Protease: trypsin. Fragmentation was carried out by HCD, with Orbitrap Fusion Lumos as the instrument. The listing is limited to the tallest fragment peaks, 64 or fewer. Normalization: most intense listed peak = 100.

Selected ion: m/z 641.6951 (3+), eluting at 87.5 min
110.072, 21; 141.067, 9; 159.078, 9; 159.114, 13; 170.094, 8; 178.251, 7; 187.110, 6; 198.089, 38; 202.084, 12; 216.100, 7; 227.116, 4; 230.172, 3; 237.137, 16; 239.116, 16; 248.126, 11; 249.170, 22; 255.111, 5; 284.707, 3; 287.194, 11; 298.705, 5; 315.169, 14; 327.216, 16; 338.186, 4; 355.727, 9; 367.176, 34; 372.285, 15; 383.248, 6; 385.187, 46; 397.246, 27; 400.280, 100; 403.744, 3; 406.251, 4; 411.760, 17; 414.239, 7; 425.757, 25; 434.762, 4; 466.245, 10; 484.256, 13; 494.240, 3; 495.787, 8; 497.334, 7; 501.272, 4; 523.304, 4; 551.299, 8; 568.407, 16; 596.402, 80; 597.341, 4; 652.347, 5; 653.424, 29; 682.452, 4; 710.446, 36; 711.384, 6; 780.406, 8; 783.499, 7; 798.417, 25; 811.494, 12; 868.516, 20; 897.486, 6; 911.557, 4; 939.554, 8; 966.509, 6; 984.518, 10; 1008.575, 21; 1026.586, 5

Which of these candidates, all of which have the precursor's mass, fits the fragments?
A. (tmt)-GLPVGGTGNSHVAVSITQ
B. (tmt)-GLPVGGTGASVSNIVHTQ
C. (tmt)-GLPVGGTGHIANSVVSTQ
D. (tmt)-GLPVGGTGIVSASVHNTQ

Final answer: B, (tmt)-GLPVGGTGASVSNIVHTQ. The number of matched b and y ions is 9 for A, 18 for B, 9 for C and 9 for D.

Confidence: near certain
Fragment assignments:
| m/z | ion |
|---|---|
| 400.280 | b2 |
| 596.402 | b4 |
| 385.187 | y3 |
| 198.089 | internal-GGT-H2O |
| 710.446 | b6 |
| 367.176 | y3-H2O |
| 653.424 | b5 |
| 798.417 | y7 |
| 1008.575 | b10-H2O |
| 110.072 | imm. H |
| 868.516 | b8 |
| 237.137 | internal-VH |
| 239.116 | internal-HT |
| 568.407 | a4 |
| 372.285 | a2 |
| 315.169 | internal-SNI |
| 484.256 | y4 |
| 159.114 | internal-SV-CO |
| 202.084 | internal-SN |
| 811.494 | b7 |
| 248.126 | y2 |
| 287.194 | b1 |
| 984.518 | y9 |
| 466.245 | y4-H2O |
| 159.078 | internal-GT |
| 141.067 | internal-GT-H2O |
| 780.406 | y7-H2O |
| 939.554 | b9 |
| 497.334 | b3 |
| 216.100 | internal-GGT |
| 783.499 | a7 |
| 414.239 | internal-VSNI |
| 187.110 | internal-SV |
| 897.486 | y8 |
| 711.384 | y6 |
| 966.509 | y9-H2O |
| 1026.586 | b10 |
| 338.186 | internal-VHT |
| 597.341 | y5 |
| 911.557 | a9 |
| 682.452 | a6 |
| 230.172 | intact tag |